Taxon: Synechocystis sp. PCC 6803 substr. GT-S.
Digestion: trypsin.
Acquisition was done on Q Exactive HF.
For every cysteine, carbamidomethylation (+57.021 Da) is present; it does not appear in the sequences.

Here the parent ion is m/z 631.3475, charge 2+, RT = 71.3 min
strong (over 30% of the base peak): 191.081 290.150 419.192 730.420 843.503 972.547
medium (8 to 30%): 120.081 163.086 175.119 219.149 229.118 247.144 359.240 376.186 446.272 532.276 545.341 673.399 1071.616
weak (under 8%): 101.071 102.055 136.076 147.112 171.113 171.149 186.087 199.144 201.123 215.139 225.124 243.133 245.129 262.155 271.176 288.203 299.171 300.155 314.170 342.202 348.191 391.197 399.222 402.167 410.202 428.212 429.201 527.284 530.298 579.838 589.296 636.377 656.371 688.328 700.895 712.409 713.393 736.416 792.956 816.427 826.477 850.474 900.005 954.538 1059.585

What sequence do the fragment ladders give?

Precursor m/z 631.3475, charge 2+, neutral mass 1260.680 Da.

For the y series, read from the C-terminus and start from water plus a proton (19.018):
y1 175.119: +156.101 = R
y2 288.203: +113.084 = L/I
y3 359.240: +71.037 = A
y4 446.272: +87.032 = S
y5 545.341: +99.069 = V
y6 673.399: +128.058 = Q
y7 730.420: +57.021 = G
y8 843.503: +113.083 = L/I
y9 972.547: +129.044 = E
y10 1071.616: +99.069 = V
What is left from the last y ion to MH+: 190.07 = F with the terminal +43.01

The b-ion series, read from the N-terminus, with a start of 1.007 (one proton):
b1 191.081: +190.074 = F with the terminal +43.01
b2 290.150: +99.069 = V
b3 419.192: +129.042 = E
b4 532.276: +113.084 = L/I
b5 589.296: +57.020 = G
b7 816.427: +227.131 = a gap that fits A + R, or L/I + N, or Q + V (order open)

Match = [+43.0058]-FVELGQVSAIR, mass (calc.) = 1260.683 Da. The mass differences alone cannot distinguish L from I.

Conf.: fairly confident
Matched peaks: 101.071: immonium Q, 102.055: immonium E, 120.081: immonium F, 163.086: a1, 171.113: int. LG, 175.119: y1, 186.087: int. GQ, 191.081: b1, 201.123: int. VE-28, 215.139: int. EL-28, 225.124: int. EL-18, 229.118: int. VE, 243.133: int. EL, 262.155: a2, 271.176: y2-17, 288.203: y2, 290.150: b2, 299.171: int. LGQ, 300.155: int. ELG, 342.202: int. VEL, 359.240: y3, 391.197: a3, 399.222: int. VELG, 419.192: b3, 428.212: int. ELGQ, 446.272: y4, 532.276: b4, 545.341: y5, 589.296: b5, 656.371: y6-17, 673.399: y6, 712.409: y7-18, 713.393: y7-17, 730.420: y7, 816.427: b7, 826.477: y8-17, 843.503: y8, 954.538: y9-18, 972.547: y9, 1071.616: y10